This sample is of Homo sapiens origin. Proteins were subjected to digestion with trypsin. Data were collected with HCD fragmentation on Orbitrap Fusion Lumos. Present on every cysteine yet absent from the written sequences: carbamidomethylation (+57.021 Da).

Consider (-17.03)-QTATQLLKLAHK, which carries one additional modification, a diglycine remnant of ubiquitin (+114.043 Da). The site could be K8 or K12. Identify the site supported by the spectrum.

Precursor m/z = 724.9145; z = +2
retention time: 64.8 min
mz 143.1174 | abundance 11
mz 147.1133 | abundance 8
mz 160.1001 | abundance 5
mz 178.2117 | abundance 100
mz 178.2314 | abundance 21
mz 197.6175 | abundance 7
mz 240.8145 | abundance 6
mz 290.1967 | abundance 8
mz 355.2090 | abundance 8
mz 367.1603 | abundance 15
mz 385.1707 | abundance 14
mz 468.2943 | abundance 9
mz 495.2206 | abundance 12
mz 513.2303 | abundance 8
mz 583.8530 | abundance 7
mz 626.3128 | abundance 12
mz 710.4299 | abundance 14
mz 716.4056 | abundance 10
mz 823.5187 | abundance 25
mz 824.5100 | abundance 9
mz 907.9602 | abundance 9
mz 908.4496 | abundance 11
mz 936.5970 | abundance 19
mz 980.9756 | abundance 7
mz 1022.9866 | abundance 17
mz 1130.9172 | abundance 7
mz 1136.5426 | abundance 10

Judged by y1 at 147.1133, y3 at 355.2090 and y4 at 468.2943, the fit is to K8 and not to K12. The modification is located at K8, i.e. (-17.03)-QTATQLLK(+114.04)LAHK.

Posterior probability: 99%
Peak identities:
y6: 823.5187
y7: 936.5970
b4-H2O: 367.1603
y5: 710.4299
b4: 385.1707
b5-H2O: 495.2206
b6: 626.3128
p-NH3++: 716.4056
y4: 468.2943
y1: 147.1133
y3: 355.2090
b5: 513.2303